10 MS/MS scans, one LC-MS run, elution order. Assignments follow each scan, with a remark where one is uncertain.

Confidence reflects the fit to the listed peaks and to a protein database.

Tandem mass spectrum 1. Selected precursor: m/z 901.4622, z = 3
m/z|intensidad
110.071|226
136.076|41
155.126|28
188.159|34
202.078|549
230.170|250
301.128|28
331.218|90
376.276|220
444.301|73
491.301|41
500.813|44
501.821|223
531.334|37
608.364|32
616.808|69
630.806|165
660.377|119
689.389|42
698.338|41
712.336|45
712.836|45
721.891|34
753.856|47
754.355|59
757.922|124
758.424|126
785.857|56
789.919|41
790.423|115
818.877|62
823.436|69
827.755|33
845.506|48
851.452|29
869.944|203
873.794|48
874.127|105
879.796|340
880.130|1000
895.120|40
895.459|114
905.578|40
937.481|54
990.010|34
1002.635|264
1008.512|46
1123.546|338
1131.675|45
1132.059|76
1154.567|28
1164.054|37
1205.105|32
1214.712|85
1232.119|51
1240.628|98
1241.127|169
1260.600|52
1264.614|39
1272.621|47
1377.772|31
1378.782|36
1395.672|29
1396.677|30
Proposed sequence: [TMT6plex]-TISEYNADHYM[Oxidation]EPGK[TMT6plex]DK[TMT6plex] as its M+1 isotope (0.99)
Calculated mass: 2700.3674 Da
Peak identities: y1 (376.276), y2 (491.301), y4 (905.578), y5 (1002.635), y5^2 (501.821), y6 (1131.675), y9^2 (789.919), b1 (331.218), b2 (444.301), b3 (531.334), b4 (660.377), b5 (823.436), b6 (937.481), b7 (1008.512), b8 (1123.546), b9 (1260.600), b9^2 (630.806), b10^2 (712.336), b11^2 (785.857), y7-CH4SO (1214.712), y8-CH4SO (1377.772), y9-CH4SO^2 (757.922), p-CH4SO^3 (879.796), p-H2O^3 (895.120), p-NH3^3 (895.459), immonium H (110.071), immonium Y (136.076), cleaved tag (230.170), b10^2 13C (712.836), y9-CH4SO^2 13C (758.424), y9^2 13C (790.423), p-CH4SO^3 13C (880.130), y8-CH4SO 13C (1378.782)

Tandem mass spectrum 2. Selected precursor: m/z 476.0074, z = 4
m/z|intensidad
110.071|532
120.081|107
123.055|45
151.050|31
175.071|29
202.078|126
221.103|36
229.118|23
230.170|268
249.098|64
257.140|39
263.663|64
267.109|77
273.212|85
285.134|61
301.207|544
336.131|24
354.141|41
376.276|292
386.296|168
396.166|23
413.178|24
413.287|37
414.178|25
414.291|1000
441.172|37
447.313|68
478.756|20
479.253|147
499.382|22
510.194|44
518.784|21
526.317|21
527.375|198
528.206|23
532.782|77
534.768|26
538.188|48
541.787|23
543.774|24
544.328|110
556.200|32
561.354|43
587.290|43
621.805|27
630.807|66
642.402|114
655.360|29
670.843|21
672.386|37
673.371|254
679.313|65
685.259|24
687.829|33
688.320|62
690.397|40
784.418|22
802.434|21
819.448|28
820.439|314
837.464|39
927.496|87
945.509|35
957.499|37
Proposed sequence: [TMT6plex]-ALLDSS[Dehydrated]EHFENAK[TMT6plex] (0.30); [TMT6plex]-ALLDS[Dehydrated]SEHFENAK[TMT6plex] (0.30); [TMT6plex]-ALLDSSE[Dehydrated]HFENAK[TMT6plex] (0.15); [TMT6plex]-ALLDSSEHFE[Dehydrated]NAK[TMT6plex] (0.05); anything else (0.20)
The fragments leave the site open.
Peak identities (top candidate): y1 (376.276), y2 (447.313), y3 (561.354), y4 (690.397), y5 (837.464), y10^2 (687.829), b1 (301.207), b2 (414.291), b3 (527.375), b4 (642.402), b7 (927.496), b8^2 (532.782), b10^2 (670.843), y3-NH3 (544.328), y4-H2O (672.386), y4-NH3 (673.371), y5-H2O (819.448), y5-NH3 (820.439), y6-NH3 (957.499), y6-H2O^2 (478.756), y6-NH3^2 (479.253), y7-NH3^2 (543.774), y9-NH3^2 (621.805), y10-NH3^2 (679.313), a1 (273.212), a2 (386.296), a3 (499.382), int LD (229.118), int EH-H2O (249.098), int HF-CO (257.140), int EH (267.109), int HF (285.134), int S[Dehydrated]EH (336.131), int EHF-H2O (396.166), int EHF (414.178), immonium H (110.071), immonium F (120.081), cleaved tag (230.170)

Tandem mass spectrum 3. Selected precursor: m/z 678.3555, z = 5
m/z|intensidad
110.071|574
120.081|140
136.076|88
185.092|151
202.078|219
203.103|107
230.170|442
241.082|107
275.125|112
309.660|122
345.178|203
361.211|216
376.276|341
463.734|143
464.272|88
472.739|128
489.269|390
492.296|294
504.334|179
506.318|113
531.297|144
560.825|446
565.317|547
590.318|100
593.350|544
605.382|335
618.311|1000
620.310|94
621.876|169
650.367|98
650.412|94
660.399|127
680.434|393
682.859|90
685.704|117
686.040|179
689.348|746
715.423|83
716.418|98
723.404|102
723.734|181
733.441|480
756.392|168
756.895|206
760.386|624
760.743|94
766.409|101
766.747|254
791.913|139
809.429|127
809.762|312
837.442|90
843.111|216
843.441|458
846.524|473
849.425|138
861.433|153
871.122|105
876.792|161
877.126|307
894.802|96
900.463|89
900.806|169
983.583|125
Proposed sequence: unknown

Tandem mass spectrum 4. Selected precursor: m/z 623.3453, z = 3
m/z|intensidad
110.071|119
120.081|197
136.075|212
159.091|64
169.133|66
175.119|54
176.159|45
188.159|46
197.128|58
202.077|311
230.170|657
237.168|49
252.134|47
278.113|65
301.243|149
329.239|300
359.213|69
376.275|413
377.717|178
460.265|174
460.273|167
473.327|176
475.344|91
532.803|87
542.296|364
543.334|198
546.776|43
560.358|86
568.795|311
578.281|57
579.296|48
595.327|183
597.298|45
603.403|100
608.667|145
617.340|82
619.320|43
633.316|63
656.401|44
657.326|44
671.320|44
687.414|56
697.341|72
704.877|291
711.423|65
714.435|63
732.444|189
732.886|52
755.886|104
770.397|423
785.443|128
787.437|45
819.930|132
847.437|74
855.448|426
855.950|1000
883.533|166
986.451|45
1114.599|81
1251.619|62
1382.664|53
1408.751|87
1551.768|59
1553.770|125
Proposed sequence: [TMT6plex]-VMPVELTDEQVK[TMT6plex] with a sodium ion in place of a proton (+21.982 Da); the site is not settled (0.90)
Peak identities: y1 (376.275), y2 (475.344), y3 (603.403), y4^2 (377.717), y7^2 (542.296), y10 (1408.751), y10^2 (704.877), y11^2 (770.397), b1 (329.239), b4 (656.401), b5 (785.443), b8 (1114.599), a1 (301.243), p-H2O^3 (617.340), cleaved tag (230.170)

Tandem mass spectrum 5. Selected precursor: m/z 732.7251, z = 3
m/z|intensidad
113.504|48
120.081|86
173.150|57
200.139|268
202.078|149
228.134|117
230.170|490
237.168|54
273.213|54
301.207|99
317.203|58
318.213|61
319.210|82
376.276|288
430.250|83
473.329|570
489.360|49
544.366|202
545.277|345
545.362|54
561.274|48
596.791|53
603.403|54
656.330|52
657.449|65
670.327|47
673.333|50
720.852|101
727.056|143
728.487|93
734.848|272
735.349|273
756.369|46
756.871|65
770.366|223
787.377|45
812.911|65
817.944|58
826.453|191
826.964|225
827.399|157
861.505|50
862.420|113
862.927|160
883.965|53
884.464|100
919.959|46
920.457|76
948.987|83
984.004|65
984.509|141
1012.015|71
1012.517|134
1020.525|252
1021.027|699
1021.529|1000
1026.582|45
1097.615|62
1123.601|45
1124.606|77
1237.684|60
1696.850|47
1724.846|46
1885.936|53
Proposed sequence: [TMT6plex]-AEDQNQALAFEAIAPK[TMT6plex] with a sodium ion in place of a proton (+21.982 Da) (unlocalised) (0.90)
Peak identities: y1 (376.276), y2 (473.329), y2^2 (237.168), y3 (544.366), y4 (657.449), y5 (728.487), y7 (1026.582), y8 (1097.615), y13^2 (826.453), y14^2 (883.965), b1 (301.207), b2 (430.250), b3 (545.277), b4 (673.333), b5 (787.377), y6-H2O (861.505), y13-NH3^2 (817.944), a1 (273.213), p-NH3^3 (727.056), immonium F (120.081), cleaved tag (230.170), y14^2 13C (884.464)

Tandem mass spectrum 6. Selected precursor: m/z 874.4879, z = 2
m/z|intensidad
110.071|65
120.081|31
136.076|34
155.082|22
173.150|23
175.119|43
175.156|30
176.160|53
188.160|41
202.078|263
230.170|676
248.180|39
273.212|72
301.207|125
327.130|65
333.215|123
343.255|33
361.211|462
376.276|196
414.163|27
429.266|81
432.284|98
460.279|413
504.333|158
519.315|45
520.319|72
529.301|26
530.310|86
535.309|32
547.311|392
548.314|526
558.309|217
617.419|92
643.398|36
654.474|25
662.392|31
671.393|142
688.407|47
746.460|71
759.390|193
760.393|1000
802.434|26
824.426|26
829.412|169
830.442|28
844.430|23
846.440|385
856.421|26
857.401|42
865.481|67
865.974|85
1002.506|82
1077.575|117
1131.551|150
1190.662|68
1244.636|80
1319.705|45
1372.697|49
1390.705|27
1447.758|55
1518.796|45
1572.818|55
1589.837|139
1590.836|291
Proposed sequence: [TMT6plex]-AQEIW[Oxidation]EEIQK[TMT6plex] (0.75); anything else (0.25)
Peak identities: y1 (376.276), y2 (504.333), y3 (617.419), y4 (746.460), y6 (1077.575), y7 (1190.662), y8 (1319.705), y9 (1447.758), b1 (301.207), b2 (429.266), b3 (558.309), b4 (671.393), b6 (1002.506), b7 (1131.551), b8 (1244.636), b9 (1372.697), a1 (273.212), a3 (530.310), a4 (643.398), p-H2O^2 (865.481), p-NH3^2 (865.974), cleaved tag (230.170)

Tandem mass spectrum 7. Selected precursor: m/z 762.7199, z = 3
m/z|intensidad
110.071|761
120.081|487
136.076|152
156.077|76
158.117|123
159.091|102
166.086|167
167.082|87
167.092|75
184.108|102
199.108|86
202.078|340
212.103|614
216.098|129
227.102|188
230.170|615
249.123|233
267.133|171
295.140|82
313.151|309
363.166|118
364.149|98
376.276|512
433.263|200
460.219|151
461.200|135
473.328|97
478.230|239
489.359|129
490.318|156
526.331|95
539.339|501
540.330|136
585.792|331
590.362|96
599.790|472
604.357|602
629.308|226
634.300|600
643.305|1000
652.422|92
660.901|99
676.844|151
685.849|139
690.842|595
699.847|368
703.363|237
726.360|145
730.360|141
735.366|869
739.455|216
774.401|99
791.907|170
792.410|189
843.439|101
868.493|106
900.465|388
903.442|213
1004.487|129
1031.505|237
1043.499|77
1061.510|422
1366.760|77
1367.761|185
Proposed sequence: [TMT6plex]-NLMDAETGHSLALPEPNTF (0.90)
Calculated mass: 2285.1201 Da
Peak identities: y1 (166.086), y2 (267.133), y4 (478.230), b4 (703.363), b5 (774.401), b6 (903.442), b7 (1004.487), b8 (1061.510), b9^2 (599.790), b10^2 (643.305), b11^2 (699.847), b12^2 (735.366), b13^2 (791.907), y2-H2O (249.123), y3-H2O (363.166), y3-NH3 (364.149), y4-H2O (460.219), y4-NH3 (461.200), b8-H2O (1043.499), b10-H2O^2 (634.300), b11-H2O^2 (690.842), b12-H2O^2 (726.360), int PN-CO (184.108), int PE-CO (199.108), int PN (212.103), int NT (216.098), int PE (227.102), int PNT-H2O (295.140), int PNT (313.151), immonium H (110.071), immonium F (120.081), cleaved tag (230.170), b13^2 13C (792.410)

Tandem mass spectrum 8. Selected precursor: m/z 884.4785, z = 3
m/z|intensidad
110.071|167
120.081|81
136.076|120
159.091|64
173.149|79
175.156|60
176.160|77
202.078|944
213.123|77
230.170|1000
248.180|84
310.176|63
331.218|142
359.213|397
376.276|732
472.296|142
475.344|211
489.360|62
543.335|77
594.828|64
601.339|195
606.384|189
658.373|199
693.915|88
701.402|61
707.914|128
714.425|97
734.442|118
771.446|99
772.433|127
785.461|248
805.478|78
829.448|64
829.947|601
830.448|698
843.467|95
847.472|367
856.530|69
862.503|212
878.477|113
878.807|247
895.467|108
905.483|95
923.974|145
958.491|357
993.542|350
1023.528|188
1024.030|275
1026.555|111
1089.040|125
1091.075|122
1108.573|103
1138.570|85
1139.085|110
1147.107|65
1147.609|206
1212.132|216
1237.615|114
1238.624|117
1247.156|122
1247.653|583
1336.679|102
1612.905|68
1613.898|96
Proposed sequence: [TMT6plex]-EIELEDK[TMT6plex]VEN[Deamidated]MGAQMVK[TMT6plex] (0.99)
Calculated mass: 2650.4166 Da
Peak identities: y1 (376.276), y2 (475.344), y3 (606.384), y4 (734.442), y5 (805.478), y6 (862.503), y7 (993.542), y8 (1108.573), y9 (1237.615), y10 (1336.679), y11^2 (847.472), y16^2 (1147.107), b1 (359.213), b2 (472.296), b3 (601.339), b4 (714.425), b5 (843.467), b6 (958.491), b7^2 (658.373), b8^2 (707.914), b9^2 (772.433), b10^2 (829.947), b11^2 (895.467), b12^2 (923.974), b14^2 (1023.528), b15^2 (1089.040), b16^2 (1138.570), a1 (331.218), p-H2O^3 (878.477), p-NH3^3 (878.807), int EDK[TMT6plex]V (701.402), cleaved tag (230.170), b10^2 13C (830.448), b14^2 13C (1024.030), y9 13C (1238.624)

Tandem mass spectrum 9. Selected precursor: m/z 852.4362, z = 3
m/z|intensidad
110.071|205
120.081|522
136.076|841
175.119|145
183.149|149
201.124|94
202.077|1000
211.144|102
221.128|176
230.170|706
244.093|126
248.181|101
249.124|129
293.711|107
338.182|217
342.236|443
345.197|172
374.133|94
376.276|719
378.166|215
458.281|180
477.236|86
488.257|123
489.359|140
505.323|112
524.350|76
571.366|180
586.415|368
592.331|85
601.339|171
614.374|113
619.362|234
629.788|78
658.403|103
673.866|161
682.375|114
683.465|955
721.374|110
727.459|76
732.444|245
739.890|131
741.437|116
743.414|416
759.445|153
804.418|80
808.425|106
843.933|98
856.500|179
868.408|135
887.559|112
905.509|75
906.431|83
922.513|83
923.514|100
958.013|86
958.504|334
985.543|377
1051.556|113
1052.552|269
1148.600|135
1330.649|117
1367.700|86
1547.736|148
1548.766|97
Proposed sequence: [TMT6plex]-DLGVEIEYM[Oxidation]EN[Deamidated]EGFPPLK[TMT6plex] (0.90)
Calculated mass: 2554.2919 Da
Peak identities: y1 (376.276), y2 (489.359), y3 (586.415), y3^2 (293.711), y4 (683.465), y4^2 (342.236), y6 (887.559), b1 (345.197), b2 (458.281), b4 (614.374), b5 (743.414), b6 (856.500), b7 (985.543), b8 (1148.600), int PL-CO (183.149), int PL (211.144), immonium F (120.081), immonium Y (136.076), cleaved tag (230.170)

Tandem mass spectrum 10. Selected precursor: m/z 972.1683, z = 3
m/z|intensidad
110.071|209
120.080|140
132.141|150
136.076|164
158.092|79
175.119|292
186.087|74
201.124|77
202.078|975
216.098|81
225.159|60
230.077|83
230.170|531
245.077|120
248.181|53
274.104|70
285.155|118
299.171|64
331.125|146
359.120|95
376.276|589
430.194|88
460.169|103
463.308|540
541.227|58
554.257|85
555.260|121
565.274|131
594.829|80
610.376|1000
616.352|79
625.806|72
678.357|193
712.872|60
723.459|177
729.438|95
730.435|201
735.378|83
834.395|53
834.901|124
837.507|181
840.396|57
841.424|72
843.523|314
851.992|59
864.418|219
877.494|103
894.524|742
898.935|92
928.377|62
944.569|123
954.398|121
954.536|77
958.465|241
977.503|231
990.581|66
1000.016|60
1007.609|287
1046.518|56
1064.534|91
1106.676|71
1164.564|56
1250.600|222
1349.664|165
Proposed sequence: NALEHLGEISGEVTNDEVLGNIFSK[TMT6plex] (0.99)
Calculated mass: 2913.4923 Da
Peak identities: y1 (376.276), y2 (463.308), y3 (610.376), y4 (723.459), y5 (837.507), y6 (894.524), y7 (1007.609), y8 (1106.676), b2 (186.087), b3 (299.171), b5 (565.274), b6 (678.357), b7 (735.378), b8 (864.418), b9 (977.503), b10 (1064.534), b12 (1250.600), b12^2 (625.806), b13 (1349.664), b16^2 (840.396), y6-NH3 (877.494), y7-NH3 (990.581), b10-H2O (1046.518), a2 (158.092), int IS (201.124), int TN (216.098), int ND (230.077), int DE (245.077), int SGE (274.104), int LGN (285.155), int TND (331.125), int NDE (359.120), int VTND (430.194), int TNDE (460.169), immonium H (110.071), immonium F (120.080), cleaved tag (230.170)

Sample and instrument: This sample is of Chryseobacterium sp. P567 origin. Recorded for this sample: strain: WX1; material: cells; time: 24 h; medium: doxycycline degradation medium. Protein cleavage by trypsin. The spectra come from Orbitrap Exploris 480, and fragmentation was by HCD.